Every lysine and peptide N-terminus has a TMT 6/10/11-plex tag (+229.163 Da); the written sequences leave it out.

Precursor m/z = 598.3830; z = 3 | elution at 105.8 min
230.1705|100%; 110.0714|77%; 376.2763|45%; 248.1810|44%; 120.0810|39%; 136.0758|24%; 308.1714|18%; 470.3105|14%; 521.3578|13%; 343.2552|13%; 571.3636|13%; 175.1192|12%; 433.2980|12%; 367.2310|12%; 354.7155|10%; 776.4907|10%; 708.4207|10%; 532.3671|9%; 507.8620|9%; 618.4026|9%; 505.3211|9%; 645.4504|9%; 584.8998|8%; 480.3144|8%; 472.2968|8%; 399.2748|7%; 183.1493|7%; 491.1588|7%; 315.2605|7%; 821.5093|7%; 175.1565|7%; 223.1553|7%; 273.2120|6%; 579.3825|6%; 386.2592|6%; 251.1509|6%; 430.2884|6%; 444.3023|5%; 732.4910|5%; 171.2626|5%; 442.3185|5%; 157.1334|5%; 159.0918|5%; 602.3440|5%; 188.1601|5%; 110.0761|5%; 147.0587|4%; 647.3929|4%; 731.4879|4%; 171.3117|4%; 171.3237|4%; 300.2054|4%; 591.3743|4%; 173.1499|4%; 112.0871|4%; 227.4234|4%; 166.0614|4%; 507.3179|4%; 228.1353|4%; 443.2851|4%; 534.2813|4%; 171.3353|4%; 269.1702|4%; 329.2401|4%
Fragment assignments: [(110.0714, "immonium H"), (230.1705, "whole tag"), (354.7155, "b4^2+"), (367.2310, "b1"), (376.2763, "y1"), (480.3144, "b2"), (505.3211, "y2"), (579.3825, "b3"), (618.4026, "y3"), (708.4207, "b4"), (731.4879, "y4"), (821.5093, "b5")]
Rank 1: HIVELQIILEK
Reliability: secure, 99%
Modified residues: only the fixed ones
Elemental formula: C78[13C]8H147N17[15N]2O21
Theoretical neutral mass: 1792.1228 Da
Precursor error: +2.4 ppm
Share of listed intensity explained: 41%
Cleavages seen: 9 of 10
Source protein: Fanconi anemia group D2 protein (FANCD2, Q9BXW9)
Taxon: Homo sapiens
Measured neutral mass: 1792.127 Da

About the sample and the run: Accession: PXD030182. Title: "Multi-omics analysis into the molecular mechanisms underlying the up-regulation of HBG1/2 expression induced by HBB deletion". Taxonomy: Homo sapiens. The study asks how homozygous knockout of HBB in the human erythroid progenitor cell line HUDEP2 leads to up-regulation of HBG1/2 (fetal globin). Wild-type and HBB-knockout cells (three biological replicates each) were compared by ATAC-seq, RNA-seq, TMT-labelled proteomics and TiO2-enriched phosphoproteomics. FASP trypsin digestion, 6-plex TMT labelling, HPLC peptide fractionation, TiO2 phosphopeptide enrichment; nano-LC (EASY-nLC 1000) C18 gradient with formic acid/acetonitrile, Orbitrap Exploris 480, DDA top-15 HCD. Sample details: strain: HUDEP2; material: cells; mixed conditions: wild type and HBB knockout. Protease: trypsin. Method used for fragmentation: HCD.